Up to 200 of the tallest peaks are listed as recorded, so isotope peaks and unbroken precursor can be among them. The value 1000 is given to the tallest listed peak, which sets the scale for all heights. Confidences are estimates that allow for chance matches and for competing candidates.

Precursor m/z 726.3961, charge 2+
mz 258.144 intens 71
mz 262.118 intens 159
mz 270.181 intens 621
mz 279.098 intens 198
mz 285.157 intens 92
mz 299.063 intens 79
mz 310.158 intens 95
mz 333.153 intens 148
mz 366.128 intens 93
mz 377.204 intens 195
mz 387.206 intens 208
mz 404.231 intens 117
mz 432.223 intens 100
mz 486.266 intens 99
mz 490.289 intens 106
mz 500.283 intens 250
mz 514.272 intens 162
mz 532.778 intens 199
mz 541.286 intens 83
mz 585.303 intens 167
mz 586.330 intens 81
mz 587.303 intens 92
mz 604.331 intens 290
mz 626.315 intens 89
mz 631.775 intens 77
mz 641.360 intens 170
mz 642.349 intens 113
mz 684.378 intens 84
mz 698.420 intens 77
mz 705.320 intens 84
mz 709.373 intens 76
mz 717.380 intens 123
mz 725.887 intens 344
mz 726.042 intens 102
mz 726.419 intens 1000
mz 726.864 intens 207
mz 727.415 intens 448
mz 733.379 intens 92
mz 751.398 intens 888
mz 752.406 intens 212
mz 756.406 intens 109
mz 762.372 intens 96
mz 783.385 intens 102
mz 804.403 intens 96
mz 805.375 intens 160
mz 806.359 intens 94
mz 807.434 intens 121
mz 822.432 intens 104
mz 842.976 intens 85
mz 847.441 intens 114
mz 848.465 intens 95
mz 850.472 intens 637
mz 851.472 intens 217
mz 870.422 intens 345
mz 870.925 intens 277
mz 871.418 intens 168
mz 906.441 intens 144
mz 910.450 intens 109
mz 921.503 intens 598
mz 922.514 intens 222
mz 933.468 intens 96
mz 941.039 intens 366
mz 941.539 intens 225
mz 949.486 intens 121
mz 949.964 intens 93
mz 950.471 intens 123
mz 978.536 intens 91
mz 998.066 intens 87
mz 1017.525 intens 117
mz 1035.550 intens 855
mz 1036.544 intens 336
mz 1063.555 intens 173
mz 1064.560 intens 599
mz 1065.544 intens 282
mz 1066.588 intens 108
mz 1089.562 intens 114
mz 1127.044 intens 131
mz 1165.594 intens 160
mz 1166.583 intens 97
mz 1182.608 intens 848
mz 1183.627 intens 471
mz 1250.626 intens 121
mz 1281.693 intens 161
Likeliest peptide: GLVFNAVFNLTEK
Confidence: very strong, 99%
Modifications: none; Theoretical neutral mass: 1450.7820 Da; Precursor mass error: -3.0 ppm; Cleavages seen: 9 of 12; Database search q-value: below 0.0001; Measured neutral mass: 1450.778 Da; Order taken from the database: G1-L2, T11-K13
Interpreted peaks: 377.20 is y3+; 490.29 is y4+; 604.33 is y5+; 751.40 is y6+; 850.47 is y7+; 921.50 is y8+; 1035.55 is y9+; 1182.61 is y10+; 1281.69 is y11+; 270.18 is b3+; 848.47 is b8+; 258.14 is y2-H2O+; 586.33 is y5-H2O+; 587.30 is y5-NH3+; 733.38 is y6-H2O+; 1017.53 is y9-H2O+; 1165.59 is y10-NH3+; 514.27 is b5-NH3+; 585.30 is b6-NH3+; 684.38 is b7-NH3+; 262.12 is int FN; 285.16 is int NAV; 432.22 is int VFNA; 752.41 is y6+ isotope; 851.47 is y7+ isotope; 922.51 is y8+ isotope; 1036.54 is y9+ isotope

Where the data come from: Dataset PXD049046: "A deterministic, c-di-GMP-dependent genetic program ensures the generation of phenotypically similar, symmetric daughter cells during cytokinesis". The origin of the sample is Myxococcus xanthus. Experimental condition: material: cells; treatment: biotin 100 µM and cephalexin 35 µg/ml; time: 4 h; medium: 1% CTT liquid medium; extract: streptavidin enrichment of biotinylated proteins, on-bead tryptic digest. The proteins underwent trypsin digestion. Spectra were acquired by HCD fragmentation; the instrument was Orbitrap Exploris 480.